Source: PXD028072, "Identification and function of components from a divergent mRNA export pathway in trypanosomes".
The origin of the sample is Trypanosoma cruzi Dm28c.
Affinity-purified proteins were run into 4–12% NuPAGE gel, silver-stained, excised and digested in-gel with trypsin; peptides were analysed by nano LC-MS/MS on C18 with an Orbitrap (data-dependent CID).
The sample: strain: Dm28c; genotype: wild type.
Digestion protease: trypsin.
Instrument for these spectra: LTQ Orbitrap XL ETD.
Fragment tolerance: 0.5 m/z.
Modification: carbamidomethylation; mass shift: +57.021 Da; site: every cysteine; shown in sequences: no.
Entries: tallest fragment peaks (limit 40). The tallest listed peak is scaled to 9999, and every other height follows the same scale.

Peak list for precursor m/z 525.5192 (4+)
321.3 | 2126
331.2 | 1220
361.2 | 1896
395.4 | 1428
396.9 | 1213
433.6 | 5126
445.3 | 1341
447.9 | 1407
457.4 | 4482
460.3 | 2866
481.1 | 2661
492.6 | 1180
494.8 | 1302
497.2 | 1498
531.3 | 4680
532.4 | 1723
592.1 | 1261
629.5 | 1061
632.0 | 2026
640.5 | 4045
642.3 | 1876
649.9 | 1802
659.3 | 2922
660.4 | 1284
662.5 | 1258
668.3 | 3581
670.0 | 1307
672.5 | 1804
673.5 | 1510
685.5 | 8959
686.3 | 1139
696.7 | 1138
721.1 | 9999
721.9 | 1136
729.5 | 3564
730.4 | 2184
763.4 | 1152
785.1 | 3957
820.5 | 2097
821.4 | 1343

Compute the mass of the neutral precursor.
Take the m/z, subtract 1.00728, multiply what remains by 4, and you get 2098.048 Da.

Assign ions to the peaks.
331.2 = y3; 361.2 = b6^2+; 433.6 = b11^3+; 445.3 = b4; 457.4 = b12^3+; 460.3 = y4; 531.3 = y5; 532.4 = y5 13C; 640.5 = y12^2+; 642.3 = y6-NH3; 649.9 = b11^2+; 659.3 = y6; 660.4 = y6 13C; 668.3 = y18^3+; 685.5 = b12^2+; 721.1 = b13^2+; 730.4 = y7; 763.4 = y14^2+; 785.1 = b14^2+; 820.5 = b7 or b15^2+

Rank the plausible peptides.
PPLHEFVPHEDAAQAELAK
Match confidence: secure, 99%

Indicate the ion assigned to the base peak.
The peak at m/z 721.1 is b13^2+: the first 13 residues (PPLHEFVPHEDAA), charge 2+.

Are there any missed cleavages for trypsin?
None present.

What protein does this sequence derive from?
pyruvate, phosphate dikinase (TCDM_00696, V5BBD4), residues 647 to 665.

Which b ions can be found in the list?
b4, b6, b11, b12, b13 and b14.